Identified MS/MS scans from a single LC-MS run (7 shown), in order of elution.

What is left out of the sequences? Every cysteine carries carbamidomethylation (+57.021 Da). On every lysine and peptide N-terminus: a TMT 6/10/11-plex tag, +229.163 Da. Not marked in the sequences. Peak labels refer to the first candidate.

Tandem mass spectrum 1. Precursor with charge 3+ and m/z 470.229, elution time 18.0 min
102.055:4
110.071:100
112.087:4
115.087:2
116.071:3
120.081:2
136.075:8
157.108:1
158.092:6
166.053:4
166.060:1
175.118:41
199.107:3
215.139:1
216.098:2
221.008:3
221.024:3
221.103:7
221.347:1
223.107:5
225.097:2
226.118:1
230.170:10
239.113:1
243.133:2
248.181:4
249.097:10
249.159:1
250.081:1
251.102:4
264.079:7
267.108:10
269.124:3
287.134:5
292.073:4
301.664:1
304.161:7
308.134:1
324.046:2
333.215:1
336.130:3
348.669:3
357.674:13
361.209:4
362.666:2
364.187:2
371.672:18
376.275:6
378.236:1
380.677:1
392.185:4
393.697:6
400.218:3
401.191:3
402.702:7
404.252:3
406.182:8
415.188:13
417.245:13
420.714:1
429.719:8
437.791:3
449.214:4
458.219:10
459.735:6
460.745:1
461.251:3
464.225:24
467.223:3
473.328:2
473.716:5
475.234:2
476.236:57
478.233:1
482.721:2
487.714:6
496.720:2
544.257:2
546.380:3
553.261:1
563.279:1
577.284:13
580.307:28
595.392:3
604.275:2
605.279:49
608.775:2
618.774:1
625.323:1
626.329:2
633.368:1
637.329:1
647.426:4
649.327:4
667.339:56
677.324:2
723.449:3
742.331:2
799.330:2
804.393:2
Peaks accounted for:
175.118 → y(1) +R
304.161 → y(2) +E
417.245 → y(3) +L
580.307 → y(4) +Y
667.339 → y(5) +S
804.393 → y(6) +H
402.702 → y(6)(2+)
467.223 → y(7)(2+) +E
361.209 → b(1) +M
476.236 → b(2) +D
605.279 → b(3) +E
742.331 → b(4) +H
371.672 → b(4)(2+)
415.188 → b(5)(2+) +S
496.720 → b(6)(2+) +Y
553.261 → b(7)(2+) +L
157.108 → y(1)-18
158.092 → y(1)-17
287.134 → y(2)-17
400.218 → y(3)-17
563.279 → y(4)-17
649.327 → y(5)-18
393.697 → y(6)-18(2+)
362.666 → b(4)-18(2+)
406.182 → b(5)-18(2+)
487.714 → b(6)-18(2+)
544.257 → b(7)-18(2+)
608.775 → b(8)-18(2+)
333.215 → a(1)
577.284 → a(3)
464.225 → parent-18(3+)
215.139 → internal LE-28
223.107 → internal SY-28
225.097 → internal HS
239.113 → internal EH-28
243.133 → internal LE
249.097 → internal EH-18
251.102 → internal SY
267.108 → internal EH
364.187 → internal SYL
102.055 → E immonium
110.071 → H immonium
112.087 → R-17 immonium
136.075 → Y immonium
230.170 → tag ion
Candidate peptides:
  MDEHSYLER [99%]

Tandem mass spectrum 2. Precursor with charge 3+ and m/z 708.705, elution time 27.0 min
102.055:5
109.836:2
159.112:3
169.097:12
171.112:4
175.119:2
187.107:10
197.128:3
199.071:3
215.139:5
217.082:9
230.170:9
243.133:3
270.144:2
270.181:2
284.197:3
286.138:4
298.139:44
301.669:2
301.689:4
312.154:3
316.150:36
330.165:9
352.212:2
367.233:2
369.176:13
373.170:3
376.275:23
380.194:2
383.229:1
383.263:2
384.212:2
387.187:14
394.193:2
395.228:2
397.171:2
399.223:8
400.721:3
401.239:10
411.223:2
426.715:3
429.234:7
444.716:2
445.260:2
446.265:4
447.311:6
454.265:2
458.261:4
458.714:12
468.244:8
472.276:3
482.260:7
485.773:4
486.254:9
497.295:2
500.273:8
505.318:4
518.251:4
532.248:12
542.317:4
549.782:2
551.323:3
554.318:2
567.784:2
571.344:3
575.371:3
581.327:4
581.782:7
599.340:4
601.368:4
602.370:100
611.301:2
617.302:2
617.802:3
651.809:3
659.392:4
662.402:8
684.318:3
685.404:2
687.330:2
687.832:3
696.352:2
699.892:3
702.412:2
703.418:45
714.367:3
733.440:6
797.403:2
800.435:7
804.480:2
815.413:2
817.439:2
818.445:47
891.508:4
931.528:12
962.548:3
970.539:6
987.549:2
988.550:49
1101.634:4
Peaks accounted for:
376.275 → y(1) +K
447.311 → y(2) +A
575.371 → y(3) +Q
662.402 → y(4) +S
733.440 → y(5) +A
804.480 → y(6) +A
891.508 → y(7) +S
962.548 → y(8) +A
394.193 → b(4)(2+)
458.714 → b(5)(2+) +E
532.248 → b(6)(2+) +F
581.782 → b(7)(2+) +V
617.302 → b(8)(2+) +A
651.809 → b(9)-18(2+)
687.330 → b(10)-18(2+)
102.055 → E immonium
230.170 → tag ion
617.802 → b(8)(2+) iso1
Candidate peptides:
  ICM[+15.9949]HEFVASAASQAK [90%]

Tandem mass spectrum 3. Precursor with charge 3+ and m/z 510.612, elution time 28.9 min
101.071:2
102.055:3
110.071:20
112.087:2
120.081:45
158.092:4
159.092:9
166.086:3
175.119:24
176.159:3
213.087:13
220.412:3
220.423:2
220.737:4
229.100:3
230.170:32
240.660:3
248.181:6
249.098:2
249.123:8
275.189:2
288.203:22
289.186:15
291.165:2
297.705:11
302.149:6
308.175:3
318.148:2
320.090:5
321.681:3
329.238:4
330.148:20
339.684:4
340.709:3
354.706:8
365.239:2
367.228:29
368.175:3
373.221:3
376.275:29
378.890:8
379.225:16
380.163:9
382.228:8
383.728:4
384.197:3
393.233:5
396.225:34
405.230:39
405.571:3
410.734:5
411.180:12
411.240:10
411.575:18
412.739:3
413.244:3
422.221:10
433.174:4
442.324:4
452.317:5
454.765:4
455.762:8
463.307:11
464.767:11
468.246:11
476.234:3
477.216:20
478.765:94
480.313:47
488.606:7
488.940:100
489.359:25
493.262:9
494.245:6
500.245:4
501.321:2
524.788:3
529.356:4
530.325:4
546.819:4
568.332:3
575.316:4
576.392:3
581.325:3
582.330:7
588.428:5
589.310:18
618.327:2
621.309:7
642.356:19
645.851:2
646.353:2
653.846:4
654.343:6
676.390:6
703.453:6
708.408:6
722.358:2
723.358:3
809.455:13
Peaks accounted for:
175.119 → y(1) +R
642.356 → y(6)
321.681 → y(6)(2+)
329.238 → b(1) +V
442.324 → b(2) +I
529.356 → b(3) +S
676.390 → b(4) +M[+15.9949]
158.092 → y(1)-17
102.055 → E immonium
112.087 → R-17 immonium
230.170 → tag ion
Candidate peptides:
  VISM[+15.9949]PDPAEVAR [90%]

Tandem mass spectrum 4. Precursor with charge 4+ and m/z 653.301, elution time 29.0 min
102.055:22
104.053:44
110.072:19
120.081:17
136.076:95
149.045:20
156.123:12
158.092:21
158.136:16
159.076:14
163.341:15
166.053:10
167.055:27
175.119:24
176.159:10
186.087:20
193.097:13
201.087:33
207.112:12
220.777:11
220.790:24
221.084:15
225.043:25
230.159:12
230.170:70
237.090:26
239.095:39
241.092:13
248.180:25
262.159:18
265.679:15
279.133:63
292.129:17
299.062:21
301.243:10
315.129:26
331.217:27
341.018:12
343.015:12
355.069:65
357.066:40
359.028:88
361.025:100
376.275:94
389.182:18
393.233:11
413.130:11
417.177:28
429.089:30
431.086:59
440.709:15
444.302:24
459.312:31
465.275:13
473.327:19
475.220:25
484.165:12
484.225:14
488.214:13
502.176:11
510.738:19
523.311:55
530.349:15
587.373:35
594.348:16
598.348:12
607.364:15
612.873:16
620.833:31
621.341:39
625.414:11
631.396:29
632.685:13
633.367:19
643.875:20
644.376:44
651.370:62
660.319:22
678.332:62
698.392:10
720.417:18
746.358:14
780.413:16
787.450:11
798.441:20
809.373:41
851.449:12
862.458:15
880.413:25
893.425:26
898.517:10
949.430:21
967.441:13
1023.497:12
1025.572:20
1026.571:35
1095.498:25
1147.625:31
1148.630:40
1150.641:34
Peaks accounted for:
376.275 → y(1) +K
523.311 → y(2) +M[+15.9949]
262.159 → y(2)(2+)
594.348 → y(3) +A
651.370 → y(4) +G
780.413 → y(5) +E
851.449 → y(6) +A
1023.497 → y(8) +GD
678.332 → b(4)
809.373 → b(5) +M
880.413 → b(6) +A
967.441 → b(7) +S
1095.498 → b(9) +AG
459.312 → y(2)-64
230.159 → y(2)-64(2+)
530.349 → y(3)-64
587.373 → y(4)-64
787.450 → y(6)-64
660.319 → b(4)-18
949.430 → b(7)-18
292.129 → internal AGY
102.055 → E immonium
104.053 → M immonium
136.076 → Y immonium
230.170 → tag ion
Candidate peptides:
  MESTMASAGYAEEGDAEGAM[+15.9949]K [99%]

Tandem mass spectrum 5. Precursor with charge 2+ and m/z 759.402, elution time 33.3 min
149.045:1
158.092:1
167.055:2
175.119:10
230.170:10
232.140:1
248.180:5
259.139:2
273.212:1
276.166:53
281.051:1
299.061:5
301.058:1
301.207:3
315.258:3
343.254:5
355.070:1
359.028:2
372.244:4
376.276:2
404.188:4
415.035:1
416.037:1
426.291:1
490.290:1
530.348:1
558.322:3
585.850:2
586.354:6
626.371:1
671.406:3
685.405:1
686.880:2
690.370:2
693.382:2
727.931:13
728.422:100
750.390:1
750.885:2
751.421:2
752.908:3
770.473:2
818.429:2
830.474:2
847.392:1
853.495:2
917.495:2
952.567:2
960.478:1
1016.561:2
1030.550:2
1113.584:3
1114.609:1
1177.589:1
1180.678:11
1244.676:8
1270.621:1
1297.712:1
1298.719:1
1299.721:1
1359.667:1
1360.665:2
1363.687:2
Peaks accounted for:
175.119 → y(1) +R
404.188 → y(3) +ND
847.392 → y(7)
960.478 → y(8) +L
301.207 → b(1) +A
372.244 → b(2) +A
558.322 → b(3) +W
671.406 → b(4) +L
770.473 → b(5) +V
1114.609 → b(8) +TQD
158.092 → y(1)-17
273.212 → a(1)
750.390 → parent-18(2+)
750.885 → parent-17(2+)
230.170 → tag ion
Candidate peptides:
  AAWLVTQDNDR [90%]

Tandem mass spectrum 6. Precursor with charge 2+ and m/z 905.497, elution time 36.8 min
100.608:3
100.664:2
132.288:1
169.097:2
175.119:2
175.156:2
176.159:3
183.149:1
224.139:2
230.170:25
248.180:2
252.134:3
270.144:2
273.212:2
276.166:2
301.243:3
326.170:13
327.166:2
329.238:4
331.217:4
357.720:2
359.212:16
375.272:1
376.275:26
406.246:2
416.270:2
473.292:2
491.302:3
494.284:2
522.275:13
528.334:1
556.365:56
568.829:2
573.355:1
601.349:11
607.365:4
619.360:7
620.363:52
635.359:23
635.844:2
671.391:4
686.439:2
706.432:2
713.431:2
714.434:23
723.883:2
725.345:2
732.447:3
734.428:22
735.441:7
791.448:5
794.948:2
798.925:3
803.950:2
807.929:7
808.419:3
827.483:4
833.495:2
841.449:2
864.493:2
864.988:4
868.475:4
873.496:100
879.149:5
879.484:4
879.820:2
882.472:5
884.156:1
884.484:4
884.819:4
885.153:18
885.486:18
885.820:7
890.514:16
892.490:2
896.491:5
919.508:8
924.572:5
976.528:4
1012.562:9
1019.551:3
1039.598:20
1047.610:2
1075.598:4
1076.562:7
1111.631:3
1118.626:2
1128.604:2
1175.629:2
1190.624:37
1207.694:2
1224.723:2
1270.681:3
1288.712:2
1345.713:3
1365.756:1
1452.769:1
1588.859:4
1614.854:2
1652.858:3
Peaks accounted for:
376.275 → y(1) +K
620.363 → y(3) +PM[+15.9949]
1076.562 → y(8)
1175.629 → y(9) +V
1288.712 → y(10) +L
359.212 → b(1) +E
522.275 → b(2) +Y
635.359 → b(3) +L
734.428 → b(4) +V
791.448 → b(5) +G
919.508 → b(6) +Q
976.528 → b(7) +G
1075.598 → b(8) +V
1190.624 → b(9) +D
556.365 → y(3)-64
671.391 → y(4)-64
827.483 → y(6)-64
1012.562 → y(8)-64
1111.631 → y(9)-64
331.217 → a(1)
494.284 → a(2)
607.365 → a(3)
706.432 → a(4)
873.496 → parent-64(2+)
896.491 → parent-18(2+)
230.170 → tag ion
Candidate peptides:
  EYLVGQGVDPM[+15.9949]K [99%]

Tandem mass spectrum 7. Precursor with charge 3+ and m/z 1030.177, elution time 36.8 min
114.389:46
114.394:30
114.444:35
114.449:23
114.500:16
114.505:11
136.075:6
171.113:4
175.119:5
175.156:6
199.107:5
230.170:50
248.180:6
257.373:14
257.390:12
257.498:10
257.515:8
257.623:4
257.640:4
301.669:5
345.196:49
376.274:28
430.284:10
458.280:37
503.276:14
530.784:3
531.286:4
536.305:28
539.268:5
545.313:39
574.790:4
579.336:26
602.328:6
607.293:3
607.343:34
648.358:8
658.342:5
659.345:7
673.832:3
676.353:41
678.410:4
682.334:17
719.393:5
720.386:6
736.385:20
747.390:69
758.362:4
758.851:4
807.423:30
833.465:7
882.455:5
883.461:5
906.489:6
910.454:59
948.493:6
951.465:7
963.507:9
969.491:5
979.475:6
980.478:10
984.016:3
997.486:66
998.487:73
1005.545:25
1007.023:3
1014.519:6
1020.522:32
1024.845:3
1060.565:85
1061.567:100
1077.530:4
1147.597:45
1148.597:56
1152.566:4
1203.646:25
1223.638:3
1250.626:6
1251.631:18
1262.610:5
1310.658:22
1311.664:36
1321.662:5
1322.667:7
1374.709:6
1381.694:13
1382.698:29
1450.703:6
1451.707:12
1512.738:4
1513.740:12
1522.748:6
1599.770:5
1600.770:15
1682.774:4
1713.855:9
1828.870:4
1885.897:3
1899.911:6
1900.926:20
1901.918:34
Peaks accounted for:
175.119 → y(1) +R
579.336 → y(5)
678.410 → y(6) +V
1005.545 → y(9) +PTE
503.276 → y(9)(2+)
1203.646 → y(11) +PT
602.328 → y(11)(2+)
659.345 → y(12)(2+) +N
1374.709 → y(13) +G
607.293 → b(3) +TM[+15.9949]E
720.386 → b(4) +L
833.465 → b(5) +L
948.493 → b(6) +D
1077.530 → b(7) +E
1262.610 → b(9) +AN
1450.703 → b(11) +TS
997.486 → y(19)-18(2+)
136.075 → Y immonium
230.170 → tag ion
Candidate peptides:
  TM[+15.9949]ELLDEANTSTYGNPTPTEVPLGHR [90%]
Probably co-isolated: DLSMAYSPGVAEACK [z=2] - y(1) 376.274, b(2) 458.280, y(2) 536.305, b(3) 545.313, y(3) 607.343, b(4) 676.353, y(4) 736.385, b(5) 747.390, y(5) 807.423, y(6) 906.489, b(6) 910.454, y(7) 963.507, y(8) 1060.565, y(9) 1147.597, b(10) 1250.626, y(10) 1310.658, b(11) 1321.662, y(11) 1381.694, y(12) 1512.738, y(13) 1599.770

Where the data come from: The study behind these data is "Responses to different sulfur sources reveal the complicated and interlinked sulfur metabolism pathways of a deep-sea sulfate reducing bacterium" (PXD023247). This sample is of Oceanidesulfovibrio marinus origin. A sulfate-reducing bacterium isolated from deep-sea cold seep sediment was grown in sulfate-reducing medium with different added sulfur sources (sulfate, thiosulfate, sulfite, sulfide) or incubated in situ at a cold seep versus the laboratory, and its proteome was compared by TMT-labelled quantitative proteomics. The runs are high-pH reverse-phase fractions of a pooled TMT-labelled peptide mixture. Recorded for this sample: run type: fraction series; strain: CS1; material: cells. The proteins were cleaved with trypsin. Recorded with HCD fragmentation (instrument: Q Exactive Plus).